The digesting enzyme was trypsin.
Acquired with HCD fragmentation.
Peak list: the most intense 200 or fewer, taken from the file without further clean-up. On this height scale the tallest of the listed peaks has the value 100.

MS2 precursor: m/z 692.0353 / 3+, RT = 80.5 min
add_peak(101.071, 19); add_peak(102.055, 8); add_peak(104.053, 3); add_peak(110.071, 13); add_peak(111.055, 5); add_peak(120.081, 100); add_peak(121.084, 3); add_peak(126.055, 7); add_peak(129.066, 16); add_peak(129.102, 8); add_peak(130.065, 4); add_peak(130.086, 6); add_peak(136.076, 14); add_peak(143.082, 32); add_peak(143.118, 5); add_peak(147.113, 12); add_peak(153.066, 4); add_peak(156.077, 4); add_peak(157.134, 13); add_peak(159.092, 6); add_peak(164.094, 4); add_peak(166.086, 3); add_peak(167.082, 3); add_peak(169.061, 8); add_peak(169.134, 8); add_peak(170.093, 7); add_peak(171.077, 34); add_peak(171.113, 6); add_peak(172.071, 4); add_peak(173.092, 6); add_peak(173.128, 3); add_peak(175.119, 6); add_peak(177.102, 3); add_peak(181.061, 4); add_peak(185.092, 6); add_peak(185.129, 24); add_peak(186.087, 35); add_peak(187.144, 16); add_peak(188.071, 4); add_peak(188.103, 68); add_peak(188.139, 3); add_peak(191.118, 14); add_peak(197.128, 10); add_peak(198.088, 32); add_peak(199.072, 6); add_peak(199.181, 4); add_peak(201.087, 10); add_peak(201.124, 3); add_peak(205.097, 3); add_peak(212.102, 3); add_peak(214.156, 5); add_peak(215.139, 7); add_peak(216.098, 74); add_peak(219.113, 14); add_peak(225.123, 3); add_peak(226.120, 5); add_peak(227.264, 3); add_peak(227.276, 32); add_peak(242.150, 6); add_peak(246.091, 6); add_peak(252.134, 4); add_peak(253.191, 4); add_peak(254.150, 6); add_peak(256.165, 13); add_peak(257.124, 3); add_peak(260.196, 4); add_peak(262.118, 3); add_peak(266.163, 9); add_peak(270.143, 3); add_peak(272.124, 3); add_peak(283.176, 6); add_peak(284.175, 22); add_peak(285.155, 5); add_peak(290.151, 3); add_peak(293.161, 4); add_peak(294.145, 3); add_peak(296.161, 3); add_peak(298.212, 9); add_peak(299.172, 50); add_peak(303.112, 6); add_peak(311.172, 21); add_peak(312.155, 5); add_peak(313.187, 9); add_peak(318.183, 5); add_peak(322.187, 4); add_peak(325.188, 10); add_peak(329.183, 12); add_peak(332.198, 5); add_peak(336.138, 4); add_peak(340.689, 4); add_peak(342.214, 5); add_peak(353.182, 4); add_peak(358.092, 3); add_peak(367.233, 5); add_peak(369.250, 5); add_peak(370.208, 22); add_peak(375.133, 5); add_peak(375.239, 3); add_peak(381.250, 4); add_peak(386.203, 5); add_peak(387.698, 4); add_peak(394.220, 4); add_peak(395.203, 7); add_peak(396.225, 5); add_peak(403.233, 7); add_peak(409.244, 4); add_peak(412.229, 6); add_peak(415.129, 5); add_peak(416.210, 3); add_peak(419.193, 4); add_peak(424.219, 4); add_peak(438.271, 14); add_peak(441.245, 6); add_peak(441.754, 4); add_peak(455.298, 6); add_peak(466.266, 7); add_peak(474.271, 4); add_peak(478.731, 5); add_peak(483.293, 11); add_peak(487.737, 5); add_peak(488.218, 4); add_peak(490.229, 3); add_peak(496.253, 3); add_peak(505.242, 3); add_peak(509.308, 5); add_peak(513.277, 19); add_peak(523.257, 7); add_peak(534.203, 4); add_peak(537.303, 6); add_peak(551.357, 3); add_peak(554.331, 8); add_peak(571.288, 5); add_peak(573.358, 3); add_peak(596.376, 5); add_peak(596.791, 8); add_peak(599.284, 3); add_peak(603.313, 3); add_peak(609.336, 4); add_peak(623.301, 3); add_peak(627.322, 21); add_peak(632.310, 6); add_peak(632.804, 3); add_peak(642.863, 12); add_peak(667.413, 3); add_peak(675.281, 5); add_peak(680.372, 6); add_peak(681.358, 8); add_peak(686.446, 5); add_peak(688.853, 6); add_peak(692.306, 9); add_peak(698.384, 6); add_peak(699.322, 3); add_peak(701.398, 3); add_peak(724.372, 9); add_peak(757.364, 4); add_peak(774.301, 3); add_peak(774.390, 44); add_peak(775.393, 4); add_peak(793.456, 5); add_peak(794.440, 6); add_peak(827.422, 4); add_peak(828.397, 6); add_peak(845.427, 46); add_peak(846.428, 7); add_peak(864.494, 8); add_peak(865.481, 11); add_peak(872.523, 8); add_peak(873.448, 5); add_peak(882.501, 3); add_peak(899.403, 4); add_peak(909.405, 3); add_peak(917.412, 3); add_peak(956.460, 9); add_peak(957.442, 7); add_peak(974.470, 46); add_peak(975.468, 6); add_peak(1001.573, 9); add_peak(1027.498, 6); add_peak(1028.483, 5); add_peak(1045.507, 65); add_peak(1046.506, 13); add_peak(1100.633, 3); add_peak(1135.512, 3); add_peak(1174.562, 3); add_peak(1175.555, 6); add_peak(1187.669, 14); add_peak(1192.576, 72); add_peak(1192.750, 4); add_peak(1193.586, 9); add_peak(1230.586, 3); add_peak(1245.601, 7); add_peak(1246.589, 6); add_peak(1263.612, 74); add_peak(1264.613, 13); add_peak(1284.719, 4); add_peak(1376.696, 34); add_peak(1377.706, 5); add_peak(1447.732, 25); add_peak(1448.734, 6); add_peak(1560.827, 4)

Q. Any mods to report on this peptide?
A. No reportable modification.

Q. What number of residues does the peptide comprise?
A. 19 residues.

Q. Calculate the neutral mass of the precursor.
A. 2073.084 Da. Working: subtract the proton mass 1.00728 from the m/z, then multiply by 3.

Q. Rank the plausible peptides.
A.
  NTLGQLALAFAEAFNTQHK (highly likely, 90%)

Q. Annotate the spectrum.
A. 101.071 (imm. Q), 102.055 (imm. E), 110.071 (imm. H), 120.081 (imm. F), 121.084 (imm. F M+1), 129.102 (y1-H2O+), 130.086 (y1-NH3+), 143.118 (internal LG-CO), 147.113 (y1+), 157.134 (internal LA-CO), 171.113 (internal LG), 173.092 (internal AE-CO), 185.129 (internal LA), 186.087 (internal GQ), 187.144 (internal TL-CO), 188.103 (a2+), 191.118 (internal AF-CO), 197.128 (internal TL-H2O), 198.088 (b2-H2O+), 199.072 (b2-NH3+), 201.087 (internal AE), 214.156 (internal QL-CO), 215.139 (internal TL), 216.098 (b2+), 219.113 (internal AF), 242.150 (internal QL), 256.165 (internal ALA), 262.118 (internal FN), 266.163 (y2-H2O+), 272.124 (internal AEA), 284.175 (y2+), 290.151 (internal AFA), 298.212 (internal LAL), 299.172 (internal LGQ), 311.172 (b3-H2O+), 312.155 (b3-NH3+), 313.187 (internal QLA), 329.183 (b3+), 332.198 (internal LAF), 369.250 (internal LALA), 370.208 (internal GQLA), 386.203 (b4+), 387.698 (y6++), 394.220 (y3-H2O+), 395.203 (y3-NH3+), 403.233 (internal ALAF), 412.229 (y3+), 419.193 (internal AFAE), 478.731 (y8-H2O++), 487.737 (y8++), 496.253 (b5-H2O+), 513.277 (y4+), 523.257 (y9++), 596.791 (y10++), 609.336 (b6-H2O+), 623.301 (y11-H2O++), 627.322 (y5+), 632.310 (y11++), 680.372 (b7-H2O+), 681.358 (b7-NH3+), 688.853 (y12++), 698.384 (b7+), 724.372 (y13++), 757.364 (y6-NH3+), 774.390 (y6+), 775.393 (y6+ M+1), 793.456 (b8-H2O+), 794.440 (b8-NH3+), 827.422 (y7-H2O+), 828.397 (y7-NH3+), 845.427 (y7+), 846.428 (y7+ M+1), 864.494 (b9-H2O+), 865.481 (b9-NH3+), 873.448 (y16++), 882.501 (b9+), 956.460 (y8-H2O+), 957.442 (y8-NH3+), 974.470 (y8+), 975.468 (y8+ M+1), 1027.498 (y9-H2O+), 1028.483 (y9-NH3+), 1045.507 (y9+), 1046.506 (y9+ M+1), 1174.562 (y10-H2O+), 1175.555 (y10-NH3+), 1192.576 (y10+), 1193.586 (y10+ M+1), 1245.601 (y11-H2O+), 1246.589 (y11-NH3+), 1263.612 (y11+), 1264.613 (y11+ M+1), 1376.696 (y12+), 1377.706 (y12+ M+1), 1560.827 (y14+)

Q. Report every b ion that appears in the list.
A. b2, b3, b4, b7 and b9.

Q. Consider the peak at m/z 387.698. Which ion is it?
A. m/z 387.698 is assigned as y6++, that is, the last 6 residues (FNTQHK), charge 2+.

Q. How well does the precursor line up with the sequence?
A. +9.5 ppm, based on a calculated m/z of 692.0287.

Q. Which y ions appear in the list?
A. y1, y2, y3, y4, y5, y6, y7, y8, y9, y10, y11, y12, y13, y14 and y16.